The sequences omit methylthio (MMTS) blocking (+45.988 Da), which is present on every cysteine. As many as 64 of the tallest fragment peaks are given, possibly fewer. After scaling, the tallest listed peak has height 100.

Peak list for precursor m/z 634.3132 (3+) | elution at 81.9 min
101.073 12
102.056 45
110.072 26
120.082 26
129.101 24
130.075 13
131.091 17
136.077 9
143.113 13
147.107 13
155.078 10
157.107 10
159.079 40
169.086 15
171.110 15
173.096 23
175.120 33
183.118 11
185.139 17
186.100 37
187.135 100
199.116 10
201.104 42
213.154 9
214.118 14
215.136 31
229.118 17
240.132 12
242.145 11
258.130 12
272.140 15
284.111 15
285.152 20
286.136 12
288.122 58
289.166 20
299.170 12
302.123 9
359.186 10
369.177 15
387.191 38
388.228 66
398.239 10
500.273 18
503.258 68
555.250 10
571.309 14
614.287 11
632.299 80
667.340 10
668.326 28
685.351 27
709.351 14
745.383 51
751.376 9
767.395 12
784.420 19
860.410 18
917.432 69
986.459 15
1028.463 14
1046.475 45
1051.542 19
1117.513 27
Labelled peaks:
* 175.12 = y1 +R
* 388.23 = y3 +VN
* 503.26 = y4 +D
* 632.30 = y5 +E
* 745.38 = y6 +L
* 860.41 = y7 +D
* 917.43 = y8 +G
* 1046.48 = y9 +E
* 1117.51 = y10 +A
* 159.08 = b2 +TG
* 288.12 = b3 +E
* 387.19 = b4 +V
* 500.27 = b5 +I
* 571.31 = b6 +A
* 685.35 = b7 +N
* 784.42 = b8 +V
* 157.11 = y1-H2O
* 614.29 = y5-H2O
* 1028.46 = y9-H2O
* 369.18 = b4-H2O
* 667.34 = b7-H2O
* 668.33 = b7-NH3
* 767.40 = b8-NH3
* 214.12 = int. NV
* 229.12 = int. EV
* 299.17 = int. IAN
* 398.24 = int. VIAN
* 102.06 = imm. E
Proposed sequence: TGEVIANVAEGDLEDVNR
Match probability: 99%
Other candidates: none
Mods: none
Explained intensity: 56%
Measured neutral mass: 1899.918 Da

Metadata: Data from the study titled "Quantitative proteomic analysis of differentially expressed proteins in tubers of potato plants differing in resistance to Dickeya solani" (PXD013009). The material is from Solanum tuberosum. Experimental condition: material: tuber tissue. Enzyme: trypsin. Note that the instrument was Q Exactive.